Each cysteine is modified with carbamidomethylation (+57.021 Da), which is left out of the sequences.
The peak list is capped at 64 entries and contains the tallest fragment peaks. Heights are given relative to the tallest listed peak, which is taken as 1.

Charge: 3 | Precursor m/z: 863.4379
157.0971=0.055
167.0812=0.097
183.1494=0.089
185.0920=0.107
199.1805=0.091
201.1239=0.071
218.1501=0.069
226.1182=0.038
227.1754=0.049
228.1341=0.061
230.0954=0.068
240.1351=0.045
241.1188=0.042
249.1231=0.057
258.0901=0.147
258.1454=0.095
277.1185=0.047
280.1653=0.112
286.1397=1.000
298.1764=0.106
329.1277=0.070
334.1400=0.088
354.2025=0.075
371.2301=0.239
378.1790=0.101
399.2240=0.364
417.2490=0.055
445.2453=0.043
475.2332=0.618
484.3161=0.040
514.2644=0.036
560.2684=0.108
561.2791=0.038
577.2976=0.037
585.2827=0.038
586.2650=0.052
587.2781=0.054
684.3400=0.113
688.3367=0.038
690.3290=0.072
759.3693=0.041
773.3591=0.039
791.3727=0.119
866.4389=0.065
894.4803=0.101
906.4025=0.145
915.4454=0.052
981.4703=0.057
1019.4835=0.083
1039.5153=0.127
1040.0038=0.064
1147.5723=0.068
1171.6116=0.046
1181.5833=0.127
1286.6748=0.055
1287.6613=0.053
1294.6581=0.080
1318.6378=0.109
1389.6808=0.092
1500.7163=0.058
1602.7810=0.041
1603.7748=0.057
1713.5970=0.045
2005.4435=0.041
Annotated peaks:
- y2, 218.1501
- y3, 378.1790
- y4, 475.2332
- y6, 690.3290
- y7, 791.3727
- y8, 906.4025
- y9, 1019.4835
- y10, 1147.5723
- y12, 1318.6378
- y13, 1389.6808
- y14++, 759.3693
- b3, 286.1397
- b4, 399.2240
- y2-NH3, 201.1239
- y5-NH3, 586.2650
- y7-H2O, 773.3591
- y14-NH3, 1500.7163
- y18-H2O++, 981.4703
- a3, 258.1454
- a4, 371.2301
- precursor++, 1294.6581
- int. PS-CO, 157.0971
- int. PS-H2O, 167.0812
- int. PS, 185.0920
- int. II-CO, 199.1805
- int. QP, 226.1182
- int. II, 227.1754
- int. PC-CO, 230.0954
- int. PC, 258.0901
- int. IPS-H2O, 280.1653
- int. IPS, 298.1764
- int. PCA, 329.1277
- int. PSLF, 445.2453
- int. PSLFD, 560.2684
Proposed peptide: GDIIIPSLFDQAGNKIDTSQPCAK 99%
Modifications: only the fixed ones; Calculated monoisotopic mass: 2587.2952 Da; Precursor error: -1.3 ppm; Explained intensity: 72%; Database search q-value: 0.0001; Protein match: Pyruvate carboxylase (MMYC01_202948, A0A175WCZ7); Organism: Madurella mycetomatis; Observed mass: 2587.292 Da

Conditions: Sample organism: Madurella mycetomatis. Conditions of this sample: strain: MM55; material: mycelia; treatment: iron limitation; time: 7 days; medium: iron-deplete yeast nitrogen base with glucose and glutamine, pH 6.5; extract: SDS lysate, FASP tryptic digest. The proteins were cleaved with trypsin. Spectra were recorded on Q Exactive using HCD fragmentation.